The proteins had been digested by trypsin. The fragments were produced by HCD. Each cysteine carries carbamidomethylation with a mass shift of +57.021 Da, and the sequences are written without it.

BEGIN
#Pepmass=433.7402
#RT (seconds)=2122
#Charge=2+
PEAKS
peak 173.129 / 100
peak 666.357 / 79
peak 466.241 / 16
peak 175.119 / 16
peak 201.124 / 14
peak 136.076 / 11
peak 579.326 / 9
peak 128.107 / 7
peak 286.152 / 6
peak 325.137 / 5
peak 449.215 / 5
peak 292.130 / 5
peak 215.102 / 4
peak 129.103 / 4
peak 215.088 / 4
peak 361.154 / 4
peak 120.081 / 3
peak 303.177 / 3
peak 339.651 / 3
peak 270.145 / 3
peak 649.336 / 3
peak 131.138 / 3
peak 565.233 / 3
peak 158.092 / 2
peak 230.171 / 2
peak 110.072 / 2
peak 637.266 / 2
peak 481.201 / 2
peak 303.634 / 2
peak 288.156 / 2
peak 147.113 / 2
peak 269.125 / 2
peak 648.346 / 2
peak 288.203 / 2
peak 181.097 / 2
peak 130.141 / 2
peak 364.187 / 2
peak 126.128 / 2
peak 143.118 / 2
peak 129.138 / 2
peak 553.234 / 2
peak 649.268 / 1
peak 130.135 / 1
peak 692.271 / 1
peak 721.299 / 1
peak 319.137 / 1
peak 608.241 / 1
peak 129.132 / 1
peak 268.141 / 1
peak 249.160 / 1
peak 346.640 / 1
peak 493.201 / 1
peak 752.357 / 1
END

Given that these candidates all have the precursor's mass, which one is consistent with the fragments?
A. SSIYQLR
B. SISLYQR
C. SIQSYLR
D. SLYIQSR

It is B, SISLYQR.

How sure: 0.99
Peaks accounted for: 136.08 imm. Y; 158.09 y1-NH3+; 173.13 a2+; 175.12 y1+; 201.12 b2+; 270.15 b3-H2O+; 286.15 y2-NH3+; 288.16 b3+; 292.13 internal YQ; 303.18 y2+; 364.19 internal SLY; 449.22 y3-NH3+; 466.24 y3+; 579.33 y4+; 648.35 y5-H2O+; 649.34 y5-NH3+; 666.36 y5+